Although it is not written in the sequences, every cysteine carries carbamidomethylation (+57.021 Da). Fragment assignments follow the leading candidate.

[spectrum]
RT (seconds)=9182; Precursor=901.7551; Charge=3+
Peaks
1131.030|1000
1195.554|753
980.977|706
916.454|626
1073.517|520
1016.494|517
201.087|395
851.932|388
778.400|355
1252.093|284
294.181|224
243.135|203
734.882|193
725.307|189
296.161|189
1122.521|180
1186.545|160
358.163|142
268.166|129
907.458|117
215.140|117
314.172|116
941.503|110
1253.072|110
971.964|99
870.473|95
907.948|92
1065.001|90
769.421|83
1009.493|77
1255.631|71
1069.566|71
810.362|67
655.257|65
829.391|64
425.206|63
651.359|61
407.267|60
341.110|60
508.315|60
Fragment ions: 1131.030 is y20²⁺ | 1195.554 is y21²⁺ | 980.977 is y17²⁺ | 916.454 is y16²⁺ | 1073.517 is y19²⁺ | 1016.494 is y18²⁺ | 201.087 is b2 | 851.932 is y15²⁺ | 778.400 is y14²⁺ | 1252.093 is y22²⁺ | 294.181 is y2 | 243.135 is int(LE) | 734.882 is y13²⁺ | 725.307 is b7-H2O | 296.161 is b3-H2O | 1122.521 is y20-NH3²⁺ | 1186.545 is y21-H2O²⁺ | 358.163 is int(LED) | 907.458 is y16-H2O²⁺ | 215.140 is int(TL) | 314.172 is b3 | 941.503 is y8 | 971.964 is y17-H2O²⁺ | 870.473 is y7 | 907.948 is y16-NH3²⁺ | 1065.001 is y19-NH3²⁺ | 769.421 is y6 | 1255.631 is y11 | 1069.566 is y9 | 655.257 is b6-NH3 | 425.206 is b4-H2O | 407.267 is y3 | 508.315 is y4
Sequence: EALEDNAEEFSGRGEQATFNTLFK (prob. 99%)
Elemental formula: C117H175N31O43
Calculated monoisotopic mass: 2702.2460 Da
Backbone bonds with an ion: 18 of 23
Protein match: Cytochrome P450 (Cyp2a22, B2RXZ2)
Observed mass: 2702.243 Da
Order taken from the database: E1-A2, G12-R13, G14-E15, F19-N20, F23-K24

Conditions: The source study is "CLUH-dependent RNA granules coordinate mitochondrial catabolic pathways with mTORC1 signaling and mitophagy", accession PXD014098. Organism(s): Mus musculus. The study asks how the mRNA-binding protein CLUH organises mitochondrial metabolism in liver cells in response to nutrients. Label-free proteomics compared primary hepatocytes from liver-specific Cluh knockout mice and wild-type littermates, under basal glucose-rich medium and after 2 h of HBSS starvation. Recorded for this sample: material: primary hepatocytes; genotype: liver-specific Cluh knockout. The protein sample was treated with trypsin for digestion. Peptides were fragmented with HCD and the spectra were recorded on Q Exactive.